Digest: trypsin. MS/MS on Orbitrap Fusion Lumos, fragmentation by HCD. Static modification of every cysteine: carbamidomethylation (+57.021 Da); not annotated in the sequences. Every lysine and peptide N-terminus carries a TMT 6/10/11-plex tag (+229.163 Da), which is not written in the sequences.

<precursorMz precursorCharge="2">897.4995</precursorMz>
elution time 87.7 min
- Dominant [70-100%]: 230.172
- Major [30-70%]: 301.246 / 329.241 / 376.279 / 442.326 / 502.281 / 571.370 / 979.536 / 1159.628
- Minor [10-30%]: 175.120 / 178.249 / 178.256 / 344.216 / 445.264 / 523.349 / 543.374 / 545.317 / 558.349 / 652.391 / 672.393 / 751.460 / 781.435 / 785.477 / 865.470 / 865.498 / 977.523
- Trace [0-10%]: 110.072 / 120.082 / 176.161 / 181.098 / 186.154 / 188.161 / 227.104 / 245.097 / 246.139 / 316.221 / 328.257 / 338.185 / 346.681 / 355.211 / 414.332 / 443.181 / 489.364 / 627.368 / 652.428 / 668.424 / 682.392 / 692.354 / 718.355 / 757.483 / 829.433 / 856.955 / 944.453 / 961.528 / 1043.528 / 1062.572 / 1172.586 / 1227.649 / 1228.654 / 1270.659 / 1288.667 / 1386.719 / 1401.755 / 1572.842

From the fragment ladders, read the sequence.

Precursor record: m/z 897.4995 | charge 2+ | neutral mass 1792.984 Da.

y series, C-terminal end first, starting from the mass of water plus a proton (19.018):
y1 376.279: +357.261 = K(+229.16)
y2 523.349: +147.070 = F
y3 652.391: +129.042 = E
y4 781.435: +129.044 = E
y6 979.536: +198.101 = a mass that would fit P + T
Step from the final y ion to the whole peptide (MH+): 814.46 = a stretch of undetermined residues

Here is the b series, read from the N-terminus and starting from a proton (1.007):
b1 329.241: +328.234 = V with the terminal +229.16
b2 442.326: +113.085 = L/I
b3 571.370: +129.044 = E
b4 668.424: +97.054 = P

Across the two ladders, b 668.424 to the complement of y 979.536: 147.04 = M(+15.99)

The steps fix VLEPM[+15.9949][198.101]EEFK, where a mass stands for residues that they leave open. L = Leu or Ile.

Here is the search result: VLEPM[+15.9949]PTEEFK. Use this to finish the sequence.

198.101: PT, 198.100 by calculation
Total: 1792.969 Da calculated, 1792.984 Da from the precursor.

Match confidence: confident, 99%
Annotated peaks: 230.172 [whole tag], 571.370 [b3], 329.241 [b1], 1159.628 [y8-CH4SO], 979.536 [y6], 442.326 [b2], 376.279 [y1], 301.246 [a1], 523.349 [y2], 543.374 [a3], 865.498 [precursor-CH4SO²⁺], 781.435 [y4], 652.391 [y3], 751.460 [b5-CH4SO], 1401.755 [y10-CH4SO], 668.424 [b4], 1062.572 [y7-CH4SO], 120.082 [F immonium], 414.332 [a2], 1288.667 [y9-CH4SO], 961.528 [y6-H2O]